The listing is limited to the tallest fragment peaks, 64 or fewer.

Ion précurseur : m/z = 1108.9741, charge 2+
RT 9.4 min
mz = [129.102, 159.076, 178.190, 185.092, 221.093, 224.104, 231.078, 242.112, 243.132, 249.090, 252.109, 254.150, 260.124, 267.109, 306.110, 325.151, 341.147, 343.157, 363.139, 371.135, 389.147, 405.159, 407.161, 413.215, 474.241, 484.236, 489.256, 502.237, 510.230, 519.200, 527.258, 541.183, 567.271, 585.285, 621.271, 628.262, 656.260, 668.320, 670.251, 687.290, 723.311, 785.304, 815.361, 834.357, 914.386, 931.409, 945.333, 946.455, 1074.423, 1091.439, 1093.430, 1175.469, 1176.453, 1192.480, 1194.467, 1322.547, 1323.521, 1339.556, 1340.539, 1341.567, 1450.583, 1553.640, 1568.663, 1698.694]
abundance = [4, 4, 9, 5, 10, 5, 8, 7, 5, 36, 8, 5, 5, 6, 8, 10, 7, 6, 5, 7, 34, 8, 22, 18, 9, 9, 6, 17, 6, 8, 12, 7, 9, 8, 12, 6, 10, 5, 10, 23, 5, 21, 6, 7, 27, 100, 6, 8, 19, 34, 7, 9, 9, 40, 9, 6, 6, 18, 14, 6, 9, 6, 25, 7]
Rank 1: M(+15.99)TGTLETQFTC(+57.02)PFC(+57.02)NHEK (confident, 99%)
Modifications: oxidation on M1, carbamidomethylation on C11 and carbamidomethylation on C14; Formula: C93H141N25O32S3; Precursor mass error: -0.0 ppm; Explained intensity: 73%; Bonds covered: 12 of 17; Residues whose order the peaks leave open: M1-T2, L5-E6, T7-Q8, H16-K18
Fragment annotation:
y1-H2O: 129.102
internal-TG: 159.076
b2-CH4SO: 185.092
a2: 221.093
b2-H2O: 231.078
b3-CH4SO: 242.112
b2: 249.090
internal-NH: 252.109
internal-TGT: 260.124
internal-HE: 267.109
b3: 306.110
b4-H2O: 389.147
internal-C(+57.02)PF: 405.159
b4: 407.161
y3: 413.215
b5-H2O: 502.237
y4-NH3: 510.230
internal-PFC(+57.02)N: 519.200
y4: 527.258
internal-C(+57.02)NHE: 541.183
b6-CH4SO: 585.285
internal-PFC(+57.02)NH: 656.260
y5: 687.290
internal-PFC(+57.02)NHE: 785.304
y6: 834.357
y7-NH3: 914.386
y7: 931.409
y8-NH3: 1074.423
y8: 1091.439
y9-NH3: 1175.469
y9: 1192.480
y10: 1339.556
y11-NH3: 1450.583
y12: 1568.663

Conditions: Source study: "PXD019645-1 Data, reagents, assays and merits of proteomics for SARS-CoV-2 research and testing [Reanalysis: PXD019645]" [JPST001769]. The data also served to build spectral libraries for DIA and PRM assays of SARS-CoV-2 proteins. Protease for the digest: trypsin. Instrument for these spectra: Orbitrap Fusion Lumos.